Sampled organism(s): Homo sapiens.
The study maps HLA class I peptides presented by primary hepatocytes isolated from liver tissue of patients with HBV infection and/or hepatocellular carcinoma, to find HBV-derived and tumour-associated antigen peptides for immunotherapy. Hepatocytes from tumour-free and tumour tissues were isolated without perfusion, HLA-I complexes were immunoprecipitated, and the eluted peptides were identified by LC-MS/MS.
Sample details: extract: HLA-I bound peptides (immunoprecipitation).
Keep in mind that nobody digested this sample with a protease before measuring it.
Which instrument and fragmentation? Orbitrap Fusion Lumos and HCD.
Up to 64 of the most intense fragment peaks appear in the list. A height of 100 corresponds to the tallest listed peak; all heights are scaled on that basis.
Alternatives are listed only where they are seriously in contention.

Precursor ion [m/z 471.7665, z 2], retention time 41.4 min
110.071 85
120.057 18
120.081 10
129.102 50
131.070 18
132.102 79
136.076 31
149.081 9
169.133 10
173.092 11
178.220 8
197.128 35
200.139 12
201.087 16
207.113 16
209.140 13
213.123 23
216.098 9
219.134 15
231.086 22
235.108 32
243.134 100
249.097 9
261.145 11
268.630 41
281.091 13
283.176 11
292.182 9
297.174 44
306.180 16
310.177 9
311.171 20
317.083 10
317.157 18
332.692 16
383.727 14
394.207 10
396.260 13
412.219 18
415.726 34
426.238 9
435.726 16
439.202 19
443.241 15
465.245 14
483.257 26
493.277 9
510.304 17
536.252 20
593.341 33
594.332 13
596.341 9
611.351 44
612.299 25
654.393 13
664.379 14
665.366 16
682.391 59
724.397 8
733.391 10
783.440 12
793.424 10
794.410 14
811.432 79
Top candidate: KAPVNTAEL - near certain
Modifications: none
Molecular formula: C41H71N11O14
Monoisotopic mass: 941.5182 Da
Precursor mass error: +0.3 ppm
Intensity explained: 54%
Cleavages seen: 6 of 8
Order not fixed by the main ion series: K1-A2, P3-V4
Peak annotations: y1 132.10 | int. PV-CO 169.13 | int. TA 173.09 | int. PV 197.13 | b2 200.14 | int. AE 201.09 | int. NT 216.10 | y2-H2O 243.13 | y2 261.15 | b6-H2O²⁺ 297.17 | b6²⁺ 306.18 | int. PVN 311.17 | b7-H2O²⁺ 332.69 | b4 396.26 | int. PVNT 412.22 | int. PVNTA 483.26 | b5-NH3 493.28 | b5 510.30 | b6-H2O 593.34 | b6 611.35 | int. PVNTAE 612.30 | a7 654.39 | b7-H2O 664.38 | b7-NH3 665.37 | b7 682.39 | a8 783.44 | b8-H2O 793.42 | b8-NH3 794.41 | b8 811.43